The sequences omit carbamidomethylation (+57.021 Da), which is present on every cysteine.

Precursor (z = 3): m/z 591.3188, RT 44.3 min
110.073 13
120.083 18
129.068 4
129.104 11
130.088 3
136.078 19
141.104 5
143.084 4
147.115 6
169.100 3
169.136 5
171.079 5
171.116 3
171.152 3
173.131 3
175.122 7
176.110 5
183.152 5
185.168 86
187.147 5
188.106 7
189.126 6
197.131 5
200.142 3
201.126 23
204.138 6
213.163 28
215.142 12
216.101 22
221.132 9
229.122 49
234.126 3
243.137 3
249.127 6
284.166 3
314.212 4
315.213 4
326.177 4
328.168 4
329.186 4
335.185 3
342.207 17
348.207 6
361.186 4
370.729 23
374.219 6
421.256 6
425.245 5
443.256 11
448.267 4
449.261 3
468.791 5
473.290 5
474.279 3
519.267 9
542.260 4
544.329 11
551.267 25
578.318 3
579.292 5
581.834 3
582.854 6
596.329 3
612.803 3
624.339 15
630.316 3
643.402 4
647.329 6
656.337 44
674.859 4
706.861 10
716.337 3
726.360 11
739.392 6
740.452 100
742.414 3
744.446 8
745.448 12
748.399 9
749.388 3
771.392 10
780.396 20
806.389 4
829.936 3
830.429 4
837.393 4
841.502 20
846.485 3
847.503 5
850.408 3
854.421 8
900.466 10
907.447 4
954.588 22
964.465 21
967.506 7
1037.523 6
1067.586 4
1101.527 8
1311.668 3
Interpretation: LVFTPLHGTGQM(ox)LGER
Posterior probability: 0.99
Elemental formula: C78H126N22O23S
Calculated mass: 1770.9087 Da
Matched intensity: 41%
Bond coverage: 10 of 15
Precursor neutral mass: 1770.935 Da
Peak identities: 110.073 = imm H, 120.083 = imm F, 175.122 = y(1), 185.168 = a(2), 213.163 = b(2), 216.101 = int GTG, 348.207 = int PLH, 361.186 = y(3), 519.267 = y(10)-64^2, 542.260 = y(10)-18^2, 551.267 = y(10)^2, 624.339 = y(12)-64^2, 647.329 = y(12)-18^2, 656.337 = y(12)^2, 674.859 = y(13)-64^2, 706.861 = y(13)^2, 748.399 = y(14)-64^2, 771.392 = y(14)-18^2, 780.396 = y(14)^2, 806.389 = y(7), 829.936 = y(15)^2, 847.503 = b(8)-18, 900.466 = y(9)-64, 907.447 = y(8), 964.465 = y(9), 1037.523 = y(10)-64, 1101.527 = y(10), 1311.668 = y(12)
Likely also present: VELTPVAVAAGR/2 at m/z 591.86, with 229.122 = b(2), 342.207 = b(3), 374.219 = y(4), 443.256 = b(4), 473.290 = y(5), 544.329 = y(6), 643.402 = y(7), 740.452 = y(8), 841.502 = y(9), 954.588 = y(10)

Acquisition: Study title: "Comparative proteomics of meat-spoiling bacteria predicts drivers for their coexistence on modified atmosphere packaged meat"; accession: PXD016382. Sample conditions: material: bacterial cells; medium: meat simulation medium; time: exponential growth phase. Protein digestion was performed with trypsin. Data were collected with HCD fragmentation on Q Exactive HF-X.